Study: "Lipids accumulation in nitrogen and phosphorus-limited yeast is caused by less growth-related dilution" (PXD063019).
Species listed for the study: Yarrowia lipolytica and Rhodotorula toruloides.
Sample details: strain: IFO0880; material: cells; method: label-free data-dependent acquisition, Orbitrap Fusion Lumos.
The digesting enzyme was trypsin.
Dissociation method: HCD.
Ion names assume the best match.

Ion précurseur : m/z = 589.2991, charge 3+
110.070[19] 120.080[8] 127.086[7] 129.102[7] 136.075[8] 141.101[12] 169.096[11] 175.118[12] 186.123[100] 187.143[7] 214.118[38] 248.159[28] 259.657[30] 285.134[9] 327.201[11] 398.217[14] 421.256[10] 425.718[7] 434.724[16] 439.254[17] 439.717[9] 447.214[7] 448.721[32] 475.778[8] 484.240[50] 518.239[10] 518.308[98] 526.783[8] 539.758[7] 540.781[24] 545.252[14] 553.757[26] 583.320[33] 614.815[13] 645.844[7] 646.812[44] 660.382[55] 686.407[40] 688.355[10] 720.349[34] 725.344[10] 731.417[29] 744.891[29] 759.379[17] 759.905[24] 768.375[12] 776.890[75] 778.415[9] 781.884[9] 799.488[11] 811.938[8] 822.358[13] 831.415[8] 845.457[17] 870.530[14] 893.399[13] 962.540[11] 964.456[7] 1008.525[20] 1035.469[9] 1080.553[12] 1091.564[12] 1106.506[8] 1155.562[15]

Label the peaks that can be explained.
175.118  y1 +R
421.256  y3 +VF
518.308  y4 +P
259.657  y4++
660.382  y6 +AA
731.417  y7 +A
845.457  y8 +N
1008.525  y9 +Y
1155.562  y10 +M(ox)
646.812  y11++ +H
720.349  y12++ +F
776.890  y13++ +I
214.118  b2 +NV
327.201  b3 +I
1035.469  b8
518.239  b8++
1106.506  b9 +A
553.757  b9++
1091.564  y10-CH4SO
614.815  y11-CH4SO++
744.891  y13-CH4SO++
768.375  y13-NH3++
186.123  a2
141.101  internal AP-CO
169.096  internal AP
285.134  internal FH
398.217  internal IFH
545.252  internal IFHM(ox)
110.070  immonium H
120.080  immonium F
136.075  immonium Y

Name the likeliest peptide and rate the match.
NVIFHM(ox)YNAAAPVFR [99%]
Probable co-eluting peptide: EATRPGFHALPLLDTK (3+), giving y2 248.159, y6 686.407, b7 759.379, y7 799.488, y8 870.530, b10 1080.553